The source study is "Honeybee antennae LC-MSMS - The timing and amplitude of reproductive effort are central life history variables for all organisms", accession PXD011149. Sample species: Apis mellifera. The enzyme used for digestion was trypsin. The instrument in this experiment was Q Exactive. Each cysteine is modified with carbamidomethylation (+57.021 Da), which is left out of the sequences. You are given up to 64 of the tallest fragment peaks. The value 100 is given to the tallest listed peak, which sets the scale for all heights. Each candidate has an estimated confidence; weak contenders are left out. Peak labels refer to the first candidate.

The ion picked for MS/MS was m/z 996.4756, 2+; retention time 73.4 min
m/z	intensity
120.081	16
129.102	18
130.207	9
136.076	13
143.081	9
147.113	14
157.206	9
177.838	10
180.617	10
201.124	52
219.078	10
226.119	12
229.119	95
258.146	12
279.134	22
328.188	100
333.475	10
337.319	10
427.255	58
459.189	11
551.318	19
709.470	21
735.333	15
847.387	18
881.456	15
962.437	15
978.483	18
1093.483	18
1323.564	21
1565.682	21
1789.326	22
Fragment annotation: y1 +K 147.113; y9 962.437; y12 +TME 1323.564; y14 +LE 1565.682; b2 +DI 229.119; b3 +V 328.188; b4 +V 427.255; y1-H2O 129.102; a2 201.124
Rank 1: DIVVLETMEDIDKDGDGK (90%)
Modified residues: none
Monoisotopic mass: 1990.9405 Da
Measured neutral mass: 1990.937 Da
Order not shown by the fragments: D1-I2, L5-E6, T7-E9, D10-G17